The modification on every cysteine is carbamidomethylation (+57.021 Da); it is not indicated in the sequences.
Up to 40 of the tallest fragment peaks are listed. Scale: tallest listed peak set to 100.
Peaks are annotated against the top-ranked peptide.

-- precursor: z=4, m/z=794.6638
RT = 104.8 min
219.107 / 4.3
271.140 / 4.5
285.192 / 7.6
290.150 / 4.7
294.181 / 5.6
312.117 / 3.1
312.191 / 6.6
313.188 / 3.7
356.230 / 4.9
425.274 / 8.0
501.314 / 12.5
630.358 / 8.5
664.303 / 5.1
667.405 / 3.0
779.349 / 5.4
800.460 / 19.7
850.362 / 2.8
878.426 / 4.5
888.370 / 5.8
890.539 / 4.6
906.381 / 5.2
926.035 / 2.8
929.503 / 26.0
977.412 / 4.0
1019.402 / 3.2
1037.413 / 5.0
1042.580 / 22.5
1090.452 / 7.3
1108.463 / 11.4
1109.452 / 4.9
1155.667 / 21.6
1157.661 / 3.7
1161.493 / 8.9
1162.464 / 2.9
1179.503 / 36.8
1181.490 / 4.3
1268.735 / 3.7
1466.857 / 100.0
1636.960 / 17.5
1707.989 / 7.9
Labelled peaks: 271.14 internal AAAG | 290.15 internal AAF | 294.18 internal IPT-H2O | 312.12 b3-H2O | 312.19 internal IPT | 313.19 internal AAGI | 425.27 internal IPTI | 501.31 y4 | 630.36 y5 | 667.41 internal PTILIE | 800.46 y7 | 888.37 b8-H2O | 906.38 b8 | 929.50 y8 | 1019.40 b9-H2O | 1037.41 b9 | 1042.58 y9 | 1090.45 b10-H2O | 1108.46 b10 | 1155.67 y10 | 1161.49 b11-H2O | 1162.46 b11-NH3 | 1179.50 b11 | 1268.74 y11 | 1466.86 y13 | 1636.96 y15 | 1707.99 y16
Candidate: EAEADKDFMAAFAAAGIPTILIEGIEPTRK 90%
Chemical formula: C142H227N35O45S
Calculated mass: 3174.6271 Da
Matched intensity: 86%
Cleavages seen: 14 of 29
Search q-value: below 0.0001
Source protein: Glycosyltransferase family 8 protein (SMACR_06656, A0A8S8ZWB6)
Residues: 47-76
Observed mass: 3174.626 Da

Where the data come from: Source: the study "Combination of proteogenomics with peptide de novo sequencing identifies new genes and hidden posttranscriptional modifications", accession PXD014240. Source species: Sordaria macrospora. Experimental condition: strain: R19027 (wild type); genotype: wild type; genome: PRJNA391581; material: mycelium; time: 7 days; medium: BMM liquid medium; method: trypsin digestion, pH 8. Enzyme: trypsin.